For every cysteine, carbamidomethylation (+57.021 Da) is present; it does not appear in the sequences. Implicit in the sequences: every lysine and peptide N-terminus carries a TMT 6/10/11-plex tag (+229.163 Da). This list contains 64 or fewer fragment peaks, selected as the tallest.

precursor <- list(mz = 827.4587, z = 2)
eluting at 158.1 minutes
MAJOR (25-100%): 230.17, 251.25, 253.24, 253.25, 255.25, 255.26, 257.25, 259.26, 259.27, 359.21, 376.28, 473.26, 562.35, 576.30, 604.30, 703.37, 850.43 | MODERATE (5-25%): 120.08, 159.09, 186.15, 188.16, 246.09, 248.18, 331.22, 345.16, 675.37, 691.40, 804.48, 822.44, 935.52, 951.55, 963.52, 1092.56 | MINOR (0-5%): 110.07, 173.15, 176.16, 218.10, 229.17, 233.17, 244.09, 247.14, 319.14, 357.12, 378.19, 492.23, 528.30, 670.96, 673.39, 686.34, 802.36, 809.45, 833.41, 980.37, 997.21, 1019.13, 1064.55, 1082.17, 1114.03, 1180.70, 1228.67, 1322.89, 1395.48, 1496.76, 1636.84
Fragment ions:
  376.28 y1
  562.35 y2
  691.40 y3
  804.48 y4
  951.55 y5
  359.21 b1
  473.26 b2
  604.30 b3
  703.37 b4
  850.43 b5
  963.52 b6
  1092.56 b7
  673.39 y3-H2O
  686.34 b4-NH3
  833.41 b5-NH3
  331.22 a1
  576.30 a3
  675.37 a4
  822.44 a5
  935.52 a6
  345.16 internal NMV
  378.19 internal MVF
  492.23 internal NMVF
  120.08 immonium F
  159.09 immonium W
  230.17 cleaved tag
Sequence: ENMVFLEWK - near certain
Molecular formula: C72[13C]8H122N14[15N]2O19S; Precursor mass error: +1.6 ppm; Explained intensity: 46%; Bonds covered: 8 of 8; Protein: V-type H+-transporting ATPase S1 subunit (MGAL_10B088486, A0A8B6CFM7); Residues: 207-215; Precursor neutral mass: 1652.903 Da

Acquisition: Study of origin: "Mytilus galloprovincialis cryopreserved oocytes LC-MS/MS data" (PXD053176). The analysed material came from Mytilus galloprovincialis. Recorded for this sample: material: oocytes; multiplexed conditions: seawater control, DMSO 1.5 M, ethylene glycol 1.5 M, each cryoprotectant with flash freezing or monitored slow freezing; fraction: 6. Cleaved with trypsin. The data come from LTQ Orbitrap Elite.